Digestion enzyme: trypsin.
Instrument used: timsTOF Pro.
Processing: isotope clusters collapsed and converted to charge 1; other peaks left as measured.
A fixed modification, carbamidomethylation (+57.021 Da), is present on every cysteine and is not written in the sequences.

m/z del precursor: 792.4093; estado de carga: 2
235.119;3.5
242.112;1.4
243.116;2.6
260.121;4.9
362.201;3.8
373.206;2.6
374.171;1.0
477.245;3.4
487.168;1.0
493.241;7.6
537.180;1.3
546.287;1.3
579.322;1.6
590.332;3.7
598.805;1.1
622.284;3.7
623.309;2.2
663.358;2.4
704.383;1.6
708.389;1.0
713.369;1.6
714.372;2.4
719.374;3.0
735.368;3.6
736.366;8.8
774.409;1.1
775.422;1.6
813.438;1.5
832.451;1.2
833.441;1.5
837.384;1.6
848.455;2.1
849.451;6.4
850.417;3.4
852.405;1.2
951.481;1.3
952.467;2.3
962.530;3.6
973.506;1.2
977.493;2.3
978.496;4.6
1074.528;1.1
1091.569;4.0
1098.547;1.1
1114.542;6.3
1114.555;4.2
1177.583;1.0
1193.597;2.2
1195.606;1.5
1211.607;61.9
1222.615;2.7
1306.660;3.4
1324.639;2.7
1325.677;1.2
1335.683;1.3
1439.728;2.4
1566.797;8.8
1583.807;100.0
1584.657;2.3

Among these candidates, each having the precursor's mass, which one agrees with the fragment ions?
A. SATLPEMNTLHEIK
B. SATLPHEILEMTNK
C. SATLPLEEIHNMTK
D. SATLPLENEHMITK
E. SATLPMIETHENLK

Best fit: B
Matched b and y ions: 6 for A, 17 for B, 8 for C, 5 for D and 7 for E.

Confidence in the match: 99%
Fragment annotation:
1583.807,p
1211.607,y10
736.366,b7
493.241,y4
849.451,b8
260.121,b3
1114.555,y9
1091.569,b10
362.201,y3
622.284,y5
590.332,int. PHEIL
735.368,y6
962.530,b9
235.119,int. PH
1306.660,y11-H2O
477.245,int. LPHE
719.374,int. PHEILE
1222.615,b11
373.206,b4
977.493,y8
1193.597,y10-H2O
848.455,y7
713.369,y12++
242.112,b3-H2O
546.287,b10++
374.171,int. LEM